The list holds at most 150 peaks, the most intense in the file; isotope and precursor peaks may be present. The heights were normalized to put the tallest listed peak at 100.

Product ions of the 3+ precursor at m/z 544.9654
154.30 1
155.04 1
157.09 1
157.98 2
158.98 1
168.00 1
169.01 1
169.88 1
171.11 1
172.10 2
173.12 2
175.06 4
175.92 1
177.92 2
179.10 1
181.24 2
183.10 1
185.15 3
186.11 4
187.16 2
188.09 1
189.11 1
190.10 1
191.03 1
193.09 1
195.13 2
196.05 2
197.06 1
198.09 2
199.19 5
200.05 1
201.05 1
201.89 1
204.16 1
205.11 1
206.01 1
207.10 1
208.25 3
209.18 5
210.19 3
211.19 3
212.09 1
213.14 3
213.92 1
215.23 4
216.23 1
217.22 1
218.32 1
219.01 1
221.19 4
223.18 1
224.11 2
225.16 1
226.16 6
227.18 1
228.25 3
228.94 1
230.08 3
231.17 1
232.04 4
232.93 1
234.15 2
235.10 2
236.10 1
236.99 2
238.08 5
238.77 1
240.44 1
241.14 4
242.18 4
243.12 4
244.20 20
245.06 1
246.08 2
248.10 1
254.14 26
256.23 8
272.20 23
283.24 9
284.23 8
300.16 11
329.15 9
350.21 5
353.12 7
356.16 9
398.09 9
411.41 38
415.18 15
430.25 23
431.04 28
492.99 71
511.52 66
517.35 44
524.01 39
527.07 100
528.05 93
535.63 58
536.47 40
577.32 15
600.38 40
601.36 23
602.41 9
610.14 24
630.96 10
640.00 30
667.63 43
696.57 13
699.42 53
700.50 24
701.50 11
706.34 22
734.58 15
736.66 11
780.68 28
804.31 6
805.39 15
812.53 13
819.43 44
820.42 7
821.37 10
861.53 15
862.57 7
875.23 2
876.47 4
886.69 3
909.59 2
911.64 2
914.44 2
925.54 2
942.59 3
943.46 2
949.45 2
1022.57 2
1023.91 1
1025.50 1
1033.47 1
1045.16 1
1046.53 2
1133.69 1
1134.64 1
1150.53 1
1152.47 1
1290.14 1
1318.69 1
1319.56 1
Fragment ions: [(175.06, "y1"), (208.25, "b3^2"), (232.04, "y2"), (272.20, "a2"), (283.24, "b2-NH3"), (300.16, "b2"), (329.15, "y3"), (350.21, "y7^2"), (398.09, "b3-NH3 or y8-H2O^2"), (411.41, "b7^2"), (415.18, "b3"), (430.25, "y4"), (517.35, "b9^2"), (524.01, "y10^2"), (600.38, "y6"), (610.14, "y12^2"), (667.63, "y13^2"), (699.42, "y7"), (700.50, "y7 13C"), (812.53, "y8"), (821.37, "b7")]
Top candidate: [Carbamidomethyl]-NKDTAPHIVVATPGR (fair); else NK[Carbamidomethyl]DTAPHIVVATPGR (speculative)
These differ only in where the modification sits.
Source protein: ATP-dependent RNA helicase SUB2 (SUB2, Q07478)
Protein's organism: Saccharomyces cerevisiae

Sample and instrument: Sample: Saccharomyces cerevisiae. The enzyme used for digestion was trypsin. Spectra were acquired on Orbitrap Fusion. Fragment m/z values are accurate only to about 0.5.